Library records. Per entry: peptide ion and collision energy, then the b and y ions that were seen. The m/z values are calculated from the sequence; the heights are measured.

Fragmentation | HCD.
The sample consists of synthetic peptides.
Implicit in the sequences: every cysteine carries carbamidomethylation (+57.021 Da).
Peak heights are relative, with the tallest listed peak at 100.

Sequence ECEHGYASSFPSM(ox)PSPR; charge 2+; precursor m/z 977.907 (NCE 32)
- 456.257; 66 (y4)
- 556.182; 39 (b4)
- 613.203; 26 (b5)
- 776.267; 64 (b6)
- 787.377; 100 (y7)
- 847.304; 53 (b7)
- 1021.477; 23 (y9)
- 1108.509; 61 (y10)
- 1168.436; 24 (b10)
- 1179.546; 68 (y11)
- 1342.610; 29 (y12)
- 1399.631; 30 (y13)

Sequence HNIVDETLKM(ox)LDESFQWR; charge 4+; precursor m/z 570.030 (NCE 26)
- 175.119; 11 (y1)
- 232.634; 2 (b4^2)
- 245.132; 7 (y3^2)
- 252.109; 9 (b2)
- 318.666; 24 (y4^2)
- 354.669; 2 (b6^2)
- 361.198; 48 (y2)
- 365.193; 24 (b3)
- 405.193; 7 (b7^2)
- 464.262; 22 (b4)
- 475.906; 2 (b12^3)
- 489.257; 100 (y3)
- 547.931; 7 (b14^3)
- 579.289; 25 (b5)
- 599.300; 12 (b10^2)
- 636.325; 65 (y4)
- 655.842; 15 (b11^2)
- 678.324; 9 (y10^2)
- 708.331; 27 (b6)
- 713.356; 60 (b12^2)
- 723.357; 50 (y5)
- 734.866; 7 (y11^2)
- 777.877; 29 (b13^2)
- 785.390; 8 (y12^2)
- 809.379; 17 (b7)
- 821.393; 26 (b14^2)
- 849.911; 4 (y13^2)
- 852.400; 23 (y6)
- 907.425; 5 (y14^2)
- 922.463; 13 (b8)
- 1050.558; 8 (b9)
- 1227.546; 1 (y9)

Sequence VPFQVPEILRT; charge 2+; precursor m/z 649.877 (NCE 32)
- 120.066; 1 (y1)
- 197.128; 11 (b2)
- 276.167; 1 (y2)
- 344.197; 4 (b3)
- 364.719; 3 (y6^2)
- 389.251; 1 (y3)
- 414.253; 1 (y7^2)
- 472.255; 29 (b4)
- 502.335; 4 (y4)
- 551.816; 1 (y9^2)
- 571.324; 9 (b5)
- 590.348; 1 (b10^2)
- 600.343; 27 (y10^2)
- 631.377; 2 (y5)
- 728.430; 100 (y6)
- 827.499; 29 (y7)
- 910.503; 1 (b8)
- 955.557; 27 (y8)
- 1102.625; 31 (y9)
- 1199.678; 5 (y10)

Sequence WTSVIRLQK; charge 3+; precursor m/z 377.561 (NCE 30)
- 147.113; 74 (y1)
- 275.171; 3 (y2)
- 288.134; 2 (b2)
- 329.224; 24 (y5^2)
- 372.214; 22 (b6^2)
- 378.758; 37 (y6^2)
- 388.255; 7 (y3)
- 422.274; 54 (y7^2)
- 428.756; 4 (b7^2)
- 472.798; 41 (y8^2)
- 492.785; 11 (b8^2)
- 544.357; 32 (y4)
- 657.441; 100 (y5)
- 756.509; 57 (y6)
- 843.541; 25 (y7)
- 856.504; 4 (b7)

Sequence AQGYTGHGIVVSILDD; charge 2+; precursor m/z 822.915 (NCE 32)
- 134.045; 18 (y1)
- 200.103; 62 (b2)
- 249.072; 84 (y2)
- 362.156; 44 (y3)
- 492.749; 23 (b10^2)
- 585.799; 22 (b12^2)
- 772.337; 25 (b8)
- 885.421; 100 (b9)
- 984.490; 94 (b10)
- 1083.558; 77 (b11)
- 1170.590; 61 (b12)
- 1283.674; 34 (b13)

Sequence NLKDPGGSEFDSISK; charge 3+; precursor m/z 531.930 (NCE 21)
- 147.113; 8 (y1)
- 228.134; 32 (b2)
- 234.145; 17 (y2)
- 341.680; 11 (b7^2)
- 347.229; 8 (y3)
- 348.682; 15 (y6^2)
- 385.196; 14 (b8^2)
- 413.203; 10 (y7^2)
- 434.261; 13 (y4)
- 449.717; 36 (b9^2)
- 456.719; 18 (y8^2)
- 471.256; 15 (b4)
- 485.230; 10 (y9^2)
- 523.251; 59 (b10^2)
- 549.288; 33 (y5)
- 619.780; 9 (y12^2)
- 625.330; 20 (b6)
- 682.352; 25 (b7)
- 683.828; 84 (y13^2)
- 696.356; 100 (y6)
- 740.370; 18 (y14^2)
- 769.384; 19 (b8)
- 825.399; 30 (y7)
- 898.427; 15 (b9)

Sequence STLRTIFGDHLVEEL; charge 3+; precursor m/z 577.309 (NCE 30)
- 132.102; 81 (y1)
- 189.087; 3 (b2)
- 261.145; 2 (y2)
- 390.187; 1 (y3)
- 458.272; 3 (b4)
- 559.320; 10 (b5)
- 564.793; 100 (b10^2)
- 621.336; 72 (b11^2)
- 670.870; 50 (b12^2)
- 672.404; 11 (b6)
- 735.391; 76 (b13^2)
- 799.912; 50 (b14^2)
- 819.472; 3 (b7)
- 991.521; 16 (b9)
- 1128.580; 6 (b10)
- 1241.664; 2 (b11)

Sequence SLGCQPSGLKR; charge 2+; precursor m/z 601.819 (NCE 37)
- 175.119; 18 (y1)
- 201.123; 17 (b2)
- 258.145; 6 (b3)
- 303.214; 4 (y2)
- 329.206; 2 (y6^2)
- 416.298; 1 (y3)
- 418.175; 3 (b4)
- 473.319; 4 (y4)
- 501.761; 5 (y9^2)
- 558.303; 1 (y10^2)
- 560.352; 7 (y5)
- 657.404; 100 (y6)
- 785.463; 18 (y7)
- 945.493; 8 (y8)
- 1002.515; 37 (y9)

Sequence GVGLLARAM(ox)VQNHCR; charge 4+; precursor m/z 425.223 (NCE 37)
- 157.097; 80 (b2)
- 175.119; 82 (y1)
- 214.119; 23 (b3)
- 236.608; 32 (y3^2)
- 335.150; 73 (y2)
- 472.209; 62 (y3)
- 586.251; 100 (y4)
- 629.798; 44 (y10^2)
- 686.340; 58 (y11^2)
- 714.310; 41 (y5)
- 813.378; 21 (y6)

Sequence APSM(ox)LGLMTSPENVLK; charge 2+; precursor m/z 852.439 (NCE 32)
- 147.113; 26 (y1)
- 169.097; 19 (b2)
- 256.129; 16 (b3)
- 260.197; 40 (y2)
- 359.265; 9 (y3)
- 403.165; 30 (b4)
- 473.308; 10 (y4)
- 516.249; 26 (b5)
- 573.270; 9 (b6)
- 686.354; 21 (b7)
- 699.404; 65 (y6)
- 786.436; 35 (y7)
- 816.920; 17 (y15^2)
- 887.483; 69 (y8)
- 918.442; 12 (b9)
- 1018.524; 76 (y9)
- 1131.608; 26 (y10)
- 1188.629; 100 (y11)
- 1301.713; 35 (y12)
- 1345.613; 11 (b13)
- 1535.781; 12 (y14)

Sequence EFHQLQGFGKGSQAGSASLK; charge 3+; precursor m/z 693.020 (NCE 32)
- 147.113; 49 (y1)
- 260.197; 24 (y2)
- 277.118; 2 (b2)
- 347.229; 24 (y3)
- 381.211; 2 (y8^2)
- 414.177; 65 (b3)
- 418.266; 12 (y4)
- 505.298; 8 (y5)
- 517.285; 17 (y11^2)
- 542.236; 38 (b4)
- 545.796; 34 (y12^2)
- 562.320; 39 (y6)
- 615.307; 6 (b11^2)
- 619.330; 10 (y13^2)
- 633.357; 49 (y7)
- 647.841; 39 (y14^2)
- 655.320; 31 (b5)
- 658.823; 3 (b12^2)
- 711.870; 23 (y15^2)
- 722.852; 5 (b13^2)
- 758.371; 3 (b14^2)
- 761.415; 17 (y8)
- 768.412; 62 (y16^2)
- 783.378; 21 (b6)
- 830.397; 5 (b16^2)
- 832.442; 46 (y17^2)
- 840.400; 17 (b7)
- 848.447; 29 (y9)
- 865.916; 3 (b17^2)
- 900.971; 38 (y18^2)
- 905.469; 100 (y10)
- 987.468; 14 (b8)
- 1033.564; 6 (y11)
- 1044.490; 12 (b9)
- 1090.585; 23 (y12)
- 1294.675; 10 (y14)